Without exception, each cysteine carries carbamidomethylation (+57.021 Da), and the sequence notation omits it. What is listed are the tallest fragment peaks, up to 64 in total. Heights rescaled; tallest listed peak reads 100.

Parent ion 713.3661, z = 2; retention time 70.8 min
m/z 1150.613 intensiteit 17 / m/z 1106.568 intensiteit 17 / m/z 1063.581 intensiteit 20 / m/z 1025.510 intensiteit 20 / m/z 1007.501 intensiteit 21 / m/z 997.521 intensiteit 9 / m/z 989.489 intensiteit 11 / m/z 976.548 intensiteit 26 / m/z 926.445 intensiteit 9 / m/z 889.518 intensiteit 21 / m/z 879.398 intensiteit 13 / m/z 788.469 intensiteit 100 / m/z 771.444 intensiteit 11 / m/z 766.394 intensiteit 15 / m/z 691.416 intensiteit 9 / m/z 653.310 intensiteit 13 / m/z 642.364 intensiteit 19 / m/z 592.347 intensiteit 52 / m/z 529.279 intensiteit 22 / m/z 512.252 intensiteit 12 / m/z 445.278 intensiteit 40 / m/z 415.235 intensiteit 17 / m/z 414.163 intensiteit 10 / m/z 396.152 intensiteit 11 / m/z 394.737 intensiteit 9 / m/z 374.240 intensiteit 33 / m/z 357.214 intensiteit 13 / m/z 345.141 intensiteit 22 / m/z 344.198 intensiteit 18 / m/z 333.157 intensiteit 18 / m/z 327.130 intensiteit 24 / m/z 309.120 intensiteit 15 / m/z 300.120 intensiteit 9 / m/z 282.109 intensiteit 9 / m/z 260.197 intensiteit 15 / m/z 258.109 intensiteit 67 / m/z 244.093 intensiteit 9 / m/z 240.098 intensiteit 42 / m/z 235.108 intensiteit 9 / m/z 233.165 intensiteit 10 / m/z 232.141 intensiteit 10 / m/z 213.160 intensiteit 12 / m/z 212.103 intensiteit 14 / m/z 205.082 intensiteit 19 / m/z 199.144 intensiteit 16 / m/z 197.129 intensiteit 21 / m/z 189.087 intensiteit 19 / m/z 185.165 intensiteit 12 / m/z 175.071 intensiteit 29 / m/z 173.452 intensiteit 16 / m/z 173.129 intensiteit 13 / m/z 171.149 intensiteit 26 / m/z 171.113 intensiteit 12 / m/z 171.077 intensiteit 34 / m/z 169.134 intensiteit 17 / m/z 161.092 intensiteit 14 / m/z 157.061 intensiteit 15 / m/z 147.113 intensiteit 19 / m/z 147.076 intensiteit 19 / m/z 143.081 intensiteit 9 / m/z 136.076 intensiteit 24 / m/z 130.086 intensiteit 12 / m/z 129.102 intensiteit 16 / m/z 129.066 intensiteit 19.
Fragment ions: 788.469 = y7, 258.109 = b3-H2O, 592.347 = y5, 445.278 = y4, 171.077 = int(ST-H2O), 374.240 = y3, 175.071 = b2, 976.548 = y9, 345.141 = b4-H2O, 529.279 = int(PVFAN), 197.129 = int(PV), 889.518 = y8, 1063.581 = y10, 189.087 = int(ST), 147.076 = a2, 642.364 = int(PVFANL), 147.113 = y1, 333.157 = int(FAN), 344.198 = int(PVF), 169.134 = int(PV-CO), 1150.613 = y11, 415.235 = int(PVFA), 129.102 = y1-H2O, 260.197 = y2, 157.061 = b2-H2O, 161.092 = int(ST-CO), 357.214 = y3-NH3, 130.086 = y1-NH3, 771.444 = y7-NH3, 691.416 = y6, 394.737 = y7²⁺
Suggested sequence: SSTSSSTPVFANLK - very high, 99%
Modified residues: none
Monoisotopic mass: 1424.7147 Da
Precursor error: +2.0 ppm
Share of listed intensity explained: 61%
Precursor neutral mass: 1424.718 Da
Peptide ends: one end was not made by the enzyme

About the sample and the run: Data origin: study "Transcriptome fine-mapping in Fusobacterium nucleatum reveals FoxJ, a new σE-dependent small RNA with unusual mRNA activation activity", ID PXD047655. The sample derives from Fusobacterium nucleatum subsp. nucleatum ATCC 23726. Sample conditions: strain: ATCC 23726; material: cells; genome: NZ_CP028109.1. The digestion used trypsin. MS instrument: Orbitrap Fusion | fragmentation: HCD.